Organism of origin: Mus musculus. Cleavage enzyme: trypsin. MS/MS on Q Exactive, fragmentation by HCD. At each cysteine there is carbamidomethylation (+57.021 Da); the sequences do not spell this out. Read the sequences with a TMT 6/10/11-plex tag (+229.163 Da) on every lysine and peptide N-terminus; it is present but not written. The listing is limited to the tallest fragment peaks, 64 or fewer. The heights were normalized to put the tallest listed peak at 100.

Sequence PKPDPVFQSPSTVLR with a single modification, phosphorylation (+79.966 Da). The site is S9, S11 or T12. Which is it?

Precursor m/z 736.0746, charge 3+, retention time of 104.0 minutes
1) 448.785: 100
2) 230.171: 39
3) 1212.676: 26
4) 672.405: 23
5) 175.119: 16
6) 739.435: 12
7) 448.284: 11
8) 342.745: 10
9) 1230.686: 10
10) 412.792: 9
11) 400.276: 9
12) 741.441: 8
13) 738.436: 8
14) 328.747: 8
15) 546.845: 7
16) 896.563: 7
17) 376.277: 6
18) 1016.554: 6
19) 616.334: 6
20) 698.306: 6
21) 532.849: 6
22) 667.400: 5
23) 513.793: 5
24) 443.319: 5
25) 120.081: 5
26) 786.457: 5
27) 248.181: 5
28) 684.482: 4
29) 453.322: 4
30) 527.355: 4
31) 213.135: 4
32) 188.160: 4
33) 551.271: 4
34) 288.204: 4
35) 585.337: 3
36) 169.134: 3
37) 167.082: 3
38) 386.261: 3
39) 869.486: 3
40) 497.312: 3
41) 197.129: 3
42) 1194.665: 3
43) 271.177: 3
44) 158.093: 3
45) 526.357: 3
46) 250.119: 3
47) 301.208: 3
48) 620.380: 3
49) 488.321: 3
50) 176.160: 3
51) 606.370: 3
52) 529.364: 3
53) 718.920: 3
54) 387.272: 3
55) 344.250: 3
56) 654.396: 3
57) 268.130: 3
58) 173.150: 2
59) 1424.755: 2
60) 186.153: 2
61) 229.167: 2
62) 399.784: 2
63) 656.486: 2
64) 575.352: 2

Modified at S9: PKPDPVFQS[Phospho]PSTVLR. Take y5 at 575.352 and y6 at 672.405: this evidence fits S9 and not S11. S9 accounts for y4 at 488.321, y5 at 575.352 and y6 at 672.405, which T12 cannot do.

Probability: 0.99
Assignments: 120.081 [immonium F]; 158.093 [y1-NH3]; 169.134 [int(PV-CO)]; 175.119 [y1]; 197.129 [int(PV)]; 230.171 [whole tag]; 271.177 [y2-NH3]; 288.204 [y2]; 342.745 [b2^2]; 387.272 [y3]; 448.785 [b4^2]; 488.321 [y4]; 497.312 [b5^2]; 546.845 [b6^2]; 575.352 [y5]; 620.380 [b7^2]; 654.396 [y6-H2O]; 656.486 [a2]; 667.400 [int(KPDP)]; 672.405 [y6]; 684.482 [b2]; 718.920 [b9-H3PO4^2]; 869.486 [y8-H3PO4]; 896.563 [b4]; 1016.554 [b14^2]; 1212.676 [y11-H3PO4]; 1424.755 [y13-H3PO4]